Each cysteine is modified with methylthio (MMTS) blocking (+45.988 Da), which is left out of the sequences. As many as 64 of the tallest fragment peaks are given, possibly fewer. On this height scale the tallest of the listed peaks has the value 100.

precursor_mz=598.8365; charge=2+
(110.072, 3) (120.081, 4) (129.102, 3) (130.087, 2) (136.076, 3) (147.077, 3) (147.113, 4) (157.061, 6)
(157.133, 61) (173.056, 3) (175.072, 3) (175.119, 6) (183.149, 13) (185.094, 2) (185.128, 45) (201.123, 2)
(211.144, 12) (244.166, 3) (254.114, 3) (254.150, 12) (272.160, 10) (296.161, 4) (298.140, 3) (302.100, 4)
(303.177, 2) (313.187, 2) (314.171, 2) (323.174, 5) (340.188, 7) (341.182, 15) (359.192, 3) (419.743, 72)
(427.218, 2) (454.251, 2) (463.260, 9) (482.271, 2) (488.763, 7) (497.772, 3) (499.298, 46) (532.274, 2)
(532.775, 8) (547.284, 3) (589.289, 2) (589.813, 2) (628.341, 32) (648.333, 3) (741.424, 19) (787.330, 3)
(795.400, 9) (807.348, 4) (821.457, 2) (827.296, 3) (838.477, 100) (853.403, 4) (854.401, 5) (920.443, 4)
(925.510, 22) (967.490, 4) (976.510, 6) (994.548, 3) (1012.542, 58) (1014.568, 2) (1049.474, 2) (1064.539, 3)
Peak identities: {"175.119": "y1", "303.177": "y2", "499.298": "y4", "628.341": "y5", "741.424": "y6", "838.477": "y7", "419.743": "y7^2", "925.510": "y8", "463.260": "y8^2", "1012.542": "y9", "185.128": "b2", "272.160": "b3", "359.192": "b4", "482.271": "y4-17", "821.457": "y7-17", "454.251": "y8-18^2", "497.772": "y9-18^2", "254.150": "b3-18", "341.182": "b4-18", "157.133": "a2", "244.166": "a3", "147.077": "internal SS-28", "157.061": "internal SS-18", "175.072": "internal SS", "183.149": "internal PI-28", "185.094": "internal SP", "201.123": "internal LS", "211.144": "internal PI", "340.188": "internal PIE", "427.218": "internal SPIE"}
Putative IDs:
#1 ALSSPIEPVQR (confidence 99%)
Modifications: none | Elemental formula: C52H89N15O17 | Precursor mass error: +2.0 ppm | Share of listed intensity explained: 82% | Neutral mass: 1195.658 Da

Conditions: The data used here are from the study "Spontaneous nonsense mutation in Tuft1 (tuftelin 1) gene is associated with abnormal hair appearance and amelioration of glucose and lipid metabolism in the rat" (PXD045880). The sample material stems from Rattus norvegicus. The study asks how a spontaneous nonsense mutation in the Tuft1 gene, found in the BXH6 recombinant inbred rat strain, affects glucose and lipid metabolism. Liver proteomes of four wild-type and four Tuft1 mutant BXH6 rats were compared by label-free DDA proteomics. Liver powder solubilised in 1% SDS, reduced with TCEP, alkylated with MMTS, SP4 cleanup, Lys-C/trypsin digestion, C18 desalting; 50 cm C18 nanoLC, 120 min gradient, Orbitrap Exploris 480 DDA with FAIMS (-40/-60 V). Sample details: strain: BXH6 recombinant inbred; material: liver; genotype: Tuft1 nonsense mutant. The digesting enzyme was trypsin. Mass spectrometer: Orbitrap Exploris 480. Fragmentation method: HCD.